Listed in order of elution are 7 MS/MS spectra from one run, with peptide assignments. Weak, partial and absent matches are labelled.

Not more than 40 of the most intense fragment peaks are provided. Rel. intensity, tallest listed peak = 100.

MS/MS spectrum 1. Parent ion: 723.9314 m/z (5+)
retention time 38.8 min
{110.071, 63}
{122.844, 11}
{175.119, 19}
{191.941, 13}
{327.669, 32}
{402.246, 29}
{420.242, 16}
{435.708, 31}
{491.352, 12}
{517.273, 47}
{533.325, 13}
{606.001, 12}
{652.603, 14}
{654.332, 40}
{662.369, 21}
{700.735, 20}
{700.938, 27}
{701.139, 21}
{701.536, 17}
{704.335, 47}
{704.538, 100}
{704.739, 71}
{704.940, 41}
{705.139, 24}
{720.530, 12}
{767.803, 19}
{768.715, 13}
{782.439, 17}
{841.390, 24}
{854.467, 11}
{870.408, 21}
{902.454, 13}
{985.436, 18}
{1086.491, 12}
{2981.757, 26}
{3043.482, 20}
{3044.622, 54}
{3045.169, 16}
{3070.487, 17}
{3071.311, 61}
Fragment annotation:
y1 +R: 175.119
y3 +VQ: 402.246
y4 +D: 517.273
y5 +H: 654.332
y5²⁺: 327.669
y7 +SE: 870.408
y7²⁺: 435.708
y8 +D: 985.436
y9 +T: 1086.491
y17³⁺: 652.603
b1 +[TMTpro]-D: 420.242
b2 +L: 533.325
b3 +E: 662.369
b6-H3PO4: 902.454
precursor-H3PO4⁵⁺: 704.335
precursor-NH3⁵⁺: 720.530
imm H: 110.071
precursor-H3PO4⁵⁺ iso1: 704.538
precursor-H3PO4⁵⁺ iso2: 704.739
precursor-H3PO4⁵⁺ iso3: 704.940
Leading candidate: [TMTpro]-DLEGNS[Phospho]LK[TMTpro]DSGHEESDQTDSEHDVQR
Confidence in the match: tentative, 45%
Lower-ranked matches: [TMTpro]-DLEGNSLK[TMTpro]DSGHEES[Phospho]DQTDSEHDVQR [speculative, 25%]; [TMTpro]-DLEGNSLK[TMTpro]DS[Phospho]GHEESDQTDSEHDVQR [speculative, 20%]
Protein: Protocadherin-19 (Pcdh19, Q80TF3)

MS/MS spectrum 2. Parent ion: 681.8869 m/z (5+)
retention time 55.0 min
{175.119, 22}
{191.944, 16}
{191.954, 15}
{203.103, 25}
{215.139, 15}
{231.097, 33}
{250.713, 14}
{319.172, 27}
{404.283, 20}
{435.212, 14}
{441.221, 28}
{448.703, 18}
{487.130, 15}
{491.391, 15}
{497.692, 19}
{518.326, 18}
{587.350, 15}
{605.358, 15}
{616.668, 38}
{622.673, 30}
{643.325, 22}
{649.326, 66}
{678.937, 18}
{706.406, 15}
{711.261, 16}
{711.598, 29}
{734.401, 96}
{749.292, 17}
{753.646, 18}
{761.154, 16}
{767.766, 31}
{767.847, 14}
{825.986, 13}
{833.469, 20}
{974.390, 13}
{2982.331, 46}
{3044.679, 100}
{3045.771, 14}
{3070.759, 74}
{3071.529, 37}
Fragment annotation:
y1 +R: 175.119
y3 +HE: 441.221
y7²⁺: 497.692
b1 +[TMTpro]-V: 404.283
b3 +GG: 518.326
b4 +S: 605.358
b5 +E: 734.401
b6 +V: 833.469
y7-H3PO4²⁺: 448.703
b4-H2O: 587.350
a5: 706.406
Leading candidate: [TMTpro]-VGGSEVTELSGS[Phospho]GHDSSYYDDRS[Phospho]DHER
Confidence in the match: speculative, 20%
Lower-ranked matches: [TMTpro]-VGGSEVTELS[Phospho]GSGHDSSYYDDRS[Phospho]DHER [speculative, 20%]; [TMTpro]-VGGSEVTELSGSGHDS[Phospho]SYYDDRS[Phospho]DHER [speculative, 15%]; [TMTpro]-VGGSEVTELSGSGHDSS[Phospho]YYDDRS[Phospho]DHER [speculative, 15%]

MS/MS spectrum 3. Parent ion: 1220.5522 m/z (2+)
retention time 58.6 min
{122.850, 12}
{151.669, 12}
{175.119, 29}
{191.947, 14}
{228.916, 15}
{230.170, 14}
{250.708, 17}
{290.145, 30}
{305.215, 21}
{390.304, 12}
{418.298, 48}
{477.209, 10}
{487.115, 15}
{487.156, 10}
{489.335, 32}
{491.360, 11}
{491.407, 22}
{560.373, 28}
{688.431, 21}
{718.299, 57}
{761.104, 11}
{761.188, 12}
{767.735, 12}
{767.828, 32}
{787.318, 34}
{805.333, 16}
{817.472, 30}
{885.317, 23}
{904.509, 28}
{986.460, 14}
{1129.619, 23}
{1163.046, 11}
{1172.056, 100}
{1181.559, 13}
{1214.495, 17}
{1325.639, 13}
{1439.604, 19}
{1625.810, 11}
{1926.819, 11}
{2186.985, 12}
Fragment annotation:
y1 +R: 175.119
y2 +D: 290.145
y6: 718.299
b1 +[TMTpro]-L: 418.298
b2 +A: 489.335
b3 +A: 560.373
b5 +GA: 688.431
b6 +E: 817.472
b7 +S: 904.509
b9 +PQ: 1129.619
y7-H3PO4: 787.318
a1: 390.304
tag ion: 305.215
Leading candidate: [TMTpro]-LAAGAESPQPASGNS[Phospho]PSEDDR
Confidence in the match: fair, 70%
Lower-ranked matches: [TMTpro]-LAAGAESPQPAS[Phospho]GNSPSEDDR [speculative, 25%]
Protein: Protein kinase C epsilon type (Prkce, P16054)

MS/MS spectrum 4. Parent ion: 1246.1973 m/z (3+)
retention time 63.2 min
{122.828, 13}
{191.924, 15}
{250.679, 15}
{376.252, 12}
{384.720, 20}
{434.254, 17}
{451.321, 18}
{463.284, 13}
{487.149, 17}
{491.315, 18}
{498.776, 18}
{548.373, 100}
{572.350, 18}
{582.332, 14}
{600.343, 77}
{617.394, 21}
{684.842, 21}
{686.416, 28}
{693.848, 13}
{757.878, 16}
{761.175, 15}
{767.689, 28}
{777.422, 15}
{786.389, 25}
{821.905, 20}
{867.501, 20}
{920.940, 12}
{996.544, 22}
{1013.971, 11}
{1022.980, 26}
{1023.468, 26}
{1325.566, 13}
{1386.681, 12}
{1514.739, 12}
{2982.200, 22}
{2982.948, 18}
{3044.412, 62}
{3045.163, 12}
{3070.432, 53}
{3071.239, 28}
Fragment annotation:
y1 +K[TMTpro]: 451.321
y2 +P: 548.373
b1 +[TMTpro]-A: 376.252
b2 +S: 463.284
b3 +H: 600.343
b5²⁺ +PA: 384.720
b6 +V: 867.501
b6²⁺: 434.254
b7 +E: 996.544
b7²⁺: 498.776
b11: 1386.681
b11²⁺: 693.848
b12 +Q: 1514.739
b12²⁺: 757.878
b13²⁺ +G: 786.389
b14²⁺ +A: 821.905
y3-H3PO4: 617.394
y4-H3PO4: 777.422
b3-H2O: 582.332
b11-H2O²⁺: 684.842
b16-H3PO4²⁺: 920.940
b18-H3PO4²⁺: 1013.971
a3: 572.350
Leading candidate: [TMTpro]-ASHPAVESSSEQGAS[Phospho]EADIDSDSGYC[Carbamidomethyl]S[Phospho]PK[TMTpro]
Confidence in the match: fair, 80%
Lower-ranked matches: [TMTpro]-ASHPAVESSSEQGASEADIDS[Phospho]DSGYC[Carbamidomethyl]S[Phospho]PK[TMTpro] [speculative, 10%]; [TMTpro]-ASHPAVESSSEQGASEADIDSDS[Phospho]GYC[Carbamidomethyl]S[Phospho]PK[TMTpro] [speculative, 5%]
Protein: Selenocysteine insertion sequence-binding protein 2-like (Secisbp2l, Q6A098)

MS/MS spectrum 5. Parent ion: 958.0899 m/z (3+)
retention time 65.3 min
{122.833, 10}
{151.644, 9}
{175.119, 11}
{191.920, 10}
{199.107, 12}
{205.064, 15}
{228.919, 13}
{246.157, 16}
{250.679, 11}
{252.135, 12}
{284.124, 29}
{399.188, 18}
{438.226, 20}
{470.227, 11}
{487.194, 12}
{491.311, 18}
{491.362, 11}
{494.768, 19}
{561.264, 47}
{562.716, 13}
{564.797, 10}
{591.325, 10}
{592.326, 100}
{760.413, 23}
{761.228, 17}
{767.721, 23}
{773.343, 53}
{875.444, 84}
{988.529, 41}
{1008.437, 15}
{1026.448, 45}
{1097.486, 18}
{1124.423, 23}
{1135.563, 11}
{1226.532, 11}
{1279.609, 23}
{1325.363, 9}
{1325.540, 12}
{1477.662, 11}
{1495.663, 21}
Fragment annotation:
y1 +R: 175.119
y2 +A: 246.157
y5 +GEE: 561.264
y7 +PD: 773.343
y10 +PSS[Phospho]: 1124.423
y10²⁺: 562.716
b3 +[TMTpro]-SAE: 592.326
b5 +PA: 760.413
b6 +D: 875.444
b7 +L: 988.529
b8 +M[Oxidation]: 1135.563
b10 +GS: 1279.609
y10-H3PO4: 1026.448
y11-H3PO4: 1097.486
y12-H3PO4: 1226.532
y15-H3PO4: 1495.663
int. PT: 199.107
int. M[Oxidation]G: 205.064
int. PAD: 284.124
int. PTAE: 399.188
int. PTAEA: 470.227
Leading candidate: [TMTpro]-SAEPADLM[Oxidation]GSPTAEAPSS[Phospho]PDGEEAR
Confidence in the match: good, 90%
Lower-ranked matches: [TMTpro]-SAEPADLM[Oxidation]GSPTAEAPS[Phospho]SPDGEEAR [speculative, 10%]
Mods: a TMTpro tag on the N-terminus, oxidation on M8 and phosphorylation on S18; Protein: Arf-GAP with GTPase, ANK repeat and PH domain-containing protein 1 (Agap1, E9Q3K3)

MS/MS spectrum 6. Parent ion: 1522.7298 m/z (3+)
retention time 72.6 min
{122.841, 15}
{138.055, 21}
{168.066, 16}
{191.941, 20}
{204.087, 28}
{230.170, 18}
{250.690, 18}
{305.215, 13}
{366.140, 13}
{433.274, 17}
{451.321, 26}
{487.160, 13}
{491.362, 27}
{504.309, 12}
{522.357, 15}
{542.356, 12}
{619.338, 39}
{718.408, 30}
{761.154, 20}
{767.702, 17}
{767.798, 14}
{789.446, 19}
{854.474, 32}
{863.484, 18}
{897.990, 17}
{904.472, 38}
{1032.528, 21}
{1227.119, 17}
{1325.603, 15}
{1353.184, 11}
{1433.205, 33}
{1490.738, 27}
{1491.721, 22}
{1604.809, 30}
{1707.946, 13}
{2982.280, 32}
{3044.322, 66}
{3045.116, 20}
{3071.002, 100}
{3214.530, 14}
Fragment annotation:
y1 +K[TMTpro]: 451.321
y2 +A: 522.357
y4²⁺ +K[TMTpro]E: 542.356
b1 +[TMTpro]-Q: 433.274
b2 +A: 504.309
b3 +D: 619.338
b4 +V: 718.408
b5 +A: 789.446
b6 +D: 904.472
b7 +Q: 1032.528
b11: 1491.721
b12 +L: 1604.809
y10-H3PO4: 1707.946
y10-H3PO4²⁺: 854.474
y11-H3PO4²⁺: 897.990
y17-H3PO4²⁺: 1227.119
tag ion: 305.215
Leading candidate: [TMTpro]-QADVADQQTTELPAENGETENQSPAS[Phospho]EEEK[TMTpro]EAK[TMTpro]
Confidence in the match: tentative, 50%
Lower-ranked matches: [TMTpro]-QADVADQQTTELPAENGETENQS[Phospho]PASEEEK[TMTpro]EAK[TMTpro] [tentative, 40%]
Protein: Non-histone chromosomal protein HMG-14 (Hmgn1, P18608)

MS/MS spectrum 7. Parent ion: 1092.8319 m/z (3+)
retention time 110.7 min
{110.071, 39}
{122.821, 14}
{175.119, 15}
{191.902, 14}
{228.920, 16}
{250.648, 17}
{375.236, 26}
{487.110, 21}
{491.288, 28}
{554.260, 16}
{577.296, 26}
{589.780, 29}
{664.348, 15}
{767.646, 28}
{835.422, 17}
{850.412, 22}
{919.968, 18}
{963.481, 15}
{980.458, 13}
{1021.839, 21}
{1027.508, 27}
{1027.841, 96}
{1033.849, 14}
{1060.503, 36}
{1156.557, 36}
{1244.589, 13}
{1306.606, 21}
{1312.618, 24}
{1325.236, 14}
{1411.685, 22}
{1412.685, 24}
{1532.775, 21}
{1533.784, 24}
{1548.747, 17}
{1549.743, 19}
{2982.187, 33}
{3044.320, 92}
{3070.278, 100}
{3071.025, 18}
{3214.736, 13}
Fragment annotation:
y1 +R: 175.119
y3 +LS: 375.236
y5 +SD: 577.296
b3 +[TMTpro]-ETE: 664.348
b5 +GE: 850.412
b9: 1306.606
b11 +LL: 1532.775
b12²⁺ +H: 835.422
b16²⁺: 1060.503
y11-H3PO4: 1156.557
b14-NH3²⁺: 919.968
imm H: 110.071
b11 iso1: 1533.784
Leading candidate: [TMTpro]-ETEGEEQAQLLHVSS[Phospho]PNLAS[Phospho]DSDLSR
Confidence in the match: fair, 65%
Lower-ranked matches: [TMTpro]-ETEGEEQAQLLHVS[Phospho]S[Phospho]PNLASDSDLSR [speculative, 15%]; [TMTpro]-ETEGEEQAQLLHVS[Phospho]SPNLAS[Phospho]DSDLSR [speculative, 10%]
Protein: Potassium voltage-gated channel subfamily A member 1 (Kcna1, P16388)

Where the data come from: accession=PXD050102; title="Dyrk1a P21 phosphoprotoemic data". Source organism: Mus musculus. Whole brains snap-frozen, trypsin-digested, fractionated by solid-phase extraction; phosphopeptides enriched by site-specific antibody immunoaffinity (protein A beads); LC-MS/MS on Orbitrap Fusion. The proteins underwent trypsin digestion. Instrument and fragmentation method: Orbitrap Fusion, HCD.